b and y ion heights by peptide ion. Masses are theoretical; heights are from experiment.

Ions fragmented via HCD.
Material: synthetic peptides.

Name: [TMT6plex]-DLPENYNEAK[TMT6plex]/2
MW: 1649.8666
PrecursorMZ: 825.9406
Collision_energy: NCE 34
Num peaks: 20
345.197 999 b(1)
376.276 300 y(1)
447.313 340 y(2)
458.281 729 b(2)
555.334 50 b(3)
576.355 110 y(3)
597.304 60 y(8)^2
653.846 30 y(9)^2
684.377 130 b(4)
690.398 170 y(4)
798.419 130 b(5)
853.462 120 y(5)
961.483 70 b(6)
967.505 120 y(6)
1075.526 60 b(7)
1096.547 40 y(7)
1193.600 490 y(8)
1204.568 100 b(8)
1275.605 50 b(9)
1306.684 110 y(9)

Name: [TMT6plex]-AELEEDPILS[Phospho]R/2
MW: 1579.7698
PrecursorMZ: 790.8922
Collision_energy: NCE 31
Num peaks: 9
175.119 170 y(1)
301.207 130 b(1)
430.250 240 b(2)
543.334 120 b(3)
672.377 150 b(4)
801.419 120 b(5)
916.446 999 b(6)
1013.499 50 b(7)
1126.583 60 b(8)

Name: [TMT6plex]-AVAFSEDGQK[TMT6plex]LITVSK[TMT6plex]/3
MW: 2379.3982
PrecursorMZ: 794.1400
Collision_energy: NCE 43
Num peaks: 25
301.207 999 b(1)
376.276 240 y(1)
400.276 599 b(2)
445.300 20 y(6)^2
463.308 320 y(2)
471.313 400 b(3)
562.376 120 y(3)
618.381 130 b(4)
623.929 30 y(7)^2
663.424 210 y(4)
705.413 70 b(5)
716.469 90 y(9)^2
746.414 110 b(10)^2
776.508 110 y(5)
802.956 60 b(11)^2
834.456 40 b(6)
859.498 20 b(12)^2
882.019 10 y(12)^2
889.592 60 y(6)
910.022 10 b(13)^2
949.483 130 b(7)
959.556 10 b(14)^2
991.072 10 y(14)^2
1006.504 20 b(8)
1134.563 50 b(9)

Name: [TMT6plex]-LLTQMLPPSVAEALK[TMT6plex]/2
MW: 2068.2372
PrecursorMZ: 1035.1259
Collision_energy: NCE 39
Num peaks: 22
343.254 509 b(1)
376.276 360 y(1)
456.338 410 b(2)
489.360 230 y(2)
557.386 310 b(3)
560.397 280 y(3)
570.845 120 y(9)^2
685.445 839 b(4)
689.440 150 y(4)
760.477 190 y(5)
816.485 949 b(5)
859.545 70 y(6)
929.569 609 b(6)
946.577 90 y(7)
1043.630 180 y(8)
1123.675 20 b(8)
1140.683 999 y(9)
1210.707 20 b(9)
1253.767 90 y(10)
1309.775 20 b(10)
1384.807 50 y(11)
1613.913 20 y(13)

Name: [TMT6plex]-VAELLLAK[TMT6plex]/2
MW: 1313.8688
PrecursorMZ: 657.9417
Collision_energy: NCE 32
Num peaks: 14
329.239 989 b(1)
376.276 659 y(1)
400.276 440 b(2)
447.313 949 y(2)
529.318 939 b(3)
560.397 899 y(3)
642.402 889 b(4)
673.481 709 y(4)
755.486 929 b(5)
786.565 609 y(5)
868.570 669 b(6)
915.608 410 y(6)
939.608 390 b(7)
986.645 999 y(7)

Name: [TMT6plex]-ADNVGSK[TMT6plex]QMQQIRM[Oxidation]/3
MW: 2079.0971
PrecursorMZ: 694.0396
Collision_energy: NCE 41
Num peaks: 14
166.053 230 y(1)
301.207 330 b(1)
416.234 999 b(2)
530.277 619 b(3)
565.832 370 b(7)^2
629.346 460 b(4)
629.861 679 b(8)^2
654.360 50 y(8)^2
686.367 200 b(5)
695.382 470 b(9)^2
759.411 649 b(10)^2
773.399 140 b(6)
823.440 529 b(11)^2
879.982 290 b(12)^2

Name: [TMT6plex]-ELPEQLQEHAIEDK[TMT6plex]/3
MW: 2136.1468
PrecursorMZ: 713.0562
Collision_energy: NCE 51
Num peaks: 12
359.213 949 b(1)
376.276 260 y(1)
472.297 999 b(2)
491.303 70 y(2)
569.350 80 b(3)
620.345 70 y(3)
698.392 330 b(4)
733.429 40 y(4)
804.466 30 y(5)
826.451 240 b(5)
939.535 40 b(6)
1067.593 20 b(7)

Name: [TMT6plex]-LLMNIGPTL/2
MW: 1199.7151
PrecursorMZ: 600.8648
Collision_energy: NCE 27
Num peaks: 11
233.150 60 y(2)
330.202 579 y(3)
343.254 20 b(1)
387.224 280 y(4)
456.338 40 b(2)
500.308 70 y(5)
587.379 90 b(3)
701.422 440 b(4)
814.506 699 b(5)
871.527 999 b(6)
1069.628 30 b(8)

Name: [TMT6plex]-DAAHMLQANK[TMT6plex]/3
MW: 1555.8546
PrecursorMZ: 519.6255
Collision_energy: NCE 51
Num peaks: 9
312.669 120 b(4)^2
345.197 240 b(1)
376.276 80 y(1)
416.234 569 b(2)
487.271 999 b(3)
490.319 60 y(2)
561.356 60 y(3)
624.330 100 b(4)
689.414 10 y(4)

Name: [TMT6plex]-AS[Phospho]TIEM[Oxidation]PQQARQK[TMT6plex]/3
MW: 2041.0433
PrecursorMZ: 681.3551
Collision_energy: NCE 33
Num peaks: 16
301.207 769 b(1)
330.721 60 y(3)^2
366.240 130 y(4)^2
376.276 420 y(1)
430.269 90 y(5)^2
468.206 509 b(2)
504.334 380 y(2)
542.825 999 y(7)^2
569.253 70 b(3)
616.343 839 y(8)^2
680.864 300 y(9)^2
737.406 210 y(10)^2
787.930 729 y(11)^2
811.380 410 b(5)
958.415 180 b(6)
1084.642 80 y(7)

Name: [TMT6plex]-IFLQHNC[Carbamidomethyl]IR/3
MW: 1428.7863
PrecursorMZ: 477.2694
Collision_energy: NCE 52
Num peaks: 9
175.119 280 y(1)
288.203 50 y(2)
343.254 999 b(1)
448.234 80 y(3)
490.323 589 b(2)
562.277 120 y(4)
603.407 70 b(3)
699.336 30 y(5)
731.465 20 b(4)